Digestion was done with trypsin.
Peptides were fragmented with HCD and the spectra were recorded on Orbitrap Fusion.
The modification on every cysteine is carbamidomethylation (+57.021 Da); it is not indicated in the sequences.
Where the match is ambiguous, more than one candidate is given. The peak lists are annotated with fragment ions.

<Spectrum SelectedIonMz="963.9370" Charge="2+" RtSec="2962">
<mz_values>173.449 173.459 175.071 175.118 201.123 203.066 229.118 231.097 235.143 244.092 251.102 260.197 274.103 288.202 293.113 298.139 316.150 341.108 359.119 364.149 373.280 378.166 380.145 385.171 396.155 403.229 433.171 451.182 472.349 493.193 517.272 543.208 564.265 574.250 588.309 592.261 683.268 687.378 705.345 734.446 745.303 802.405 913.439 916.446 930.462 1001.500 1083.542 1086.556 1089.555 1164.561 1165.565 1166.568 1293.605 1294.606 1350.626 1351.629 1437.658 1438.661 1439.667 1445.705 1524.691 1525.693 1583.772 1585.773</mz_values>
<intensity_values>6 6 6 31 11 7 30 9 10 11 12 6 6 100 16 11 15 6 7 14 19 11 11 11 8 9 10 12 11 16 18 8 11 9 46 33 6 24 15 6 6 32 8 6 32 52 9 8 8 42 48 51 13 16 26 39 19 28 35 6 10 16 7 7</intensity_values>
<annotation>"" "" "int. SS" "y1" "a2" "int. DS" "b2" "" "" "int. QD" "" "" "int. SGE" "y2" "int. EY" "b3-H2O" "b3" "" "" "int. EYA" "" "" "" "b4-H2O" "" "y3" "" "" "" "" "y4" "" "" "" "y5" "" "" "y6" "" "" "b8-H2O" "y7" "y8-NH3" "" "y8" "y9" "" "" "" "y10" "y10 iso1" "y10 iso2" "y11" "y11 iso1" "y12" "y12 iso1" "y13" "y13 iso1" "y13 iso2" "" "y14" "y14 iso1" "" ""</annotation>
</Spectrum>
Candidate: LDSSSSGEYAQDVANDIR (0.99)
Chemical formula: C78H123N23O34
Precursor mass error: -0.4 ppm
Matched intensity: 74%
Bonds covered: 16 of 17
Precursor neutral mass: 1925.859 Da